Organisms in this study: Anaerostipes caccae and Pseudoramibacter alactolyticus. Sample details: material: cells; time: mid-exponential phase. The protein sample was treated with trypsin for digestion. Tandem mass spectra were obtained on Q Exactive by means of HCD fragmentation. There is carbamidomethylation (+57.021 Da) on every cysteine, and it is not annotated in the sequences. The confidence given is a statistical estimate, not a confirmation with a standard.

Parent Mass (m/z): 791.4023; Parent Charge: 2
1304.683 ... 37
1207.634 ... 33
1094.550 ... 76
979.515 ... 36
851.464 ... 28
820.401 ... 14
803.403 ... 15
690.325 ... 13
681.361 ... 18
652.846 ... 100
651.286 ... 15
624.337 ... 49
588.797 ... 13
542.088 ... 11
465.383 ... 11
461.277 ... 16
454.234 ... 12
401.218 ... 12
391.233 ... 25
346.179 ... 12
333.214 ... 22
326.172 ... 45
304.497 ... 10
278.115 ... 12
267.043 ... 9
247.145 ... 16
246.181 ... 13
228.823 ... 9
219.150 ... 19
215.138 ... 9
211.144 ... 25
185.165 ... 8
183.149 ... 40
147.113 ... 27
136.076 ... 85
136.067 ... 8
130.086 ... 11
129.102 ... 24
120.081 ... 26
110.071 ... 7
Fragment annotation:
- y1, 147.113
- y2, 246.181
- y3, 333.214
- y4, 461.277
- y5, 624.337
- y7, 851.464
- y8, 979.515
- y9, 1094.550
- y10, 1207.634
- y11, 1304.683
- y11++, 652.846
- b3, 278.115
- y1-H2O, 129.102
- y1-NH3, 130.086
- internal PL-CO, 183.149
- internal PL, 211.144
- internal PLD, 326.172
- internal PLDQNI, 681.361
- immonium Y, 136.076
Interpretation: GGYPLDQNIYQSVK 99%
PTMs: none
Formula: C71H108N18O23
Cleavages seen: 10 of 13
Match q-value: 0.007
Protein's organism: Anaerostipes caccae
Neutral mass: 1580.790 Da
Stretches of unproven order: G1-Y3, N8-I9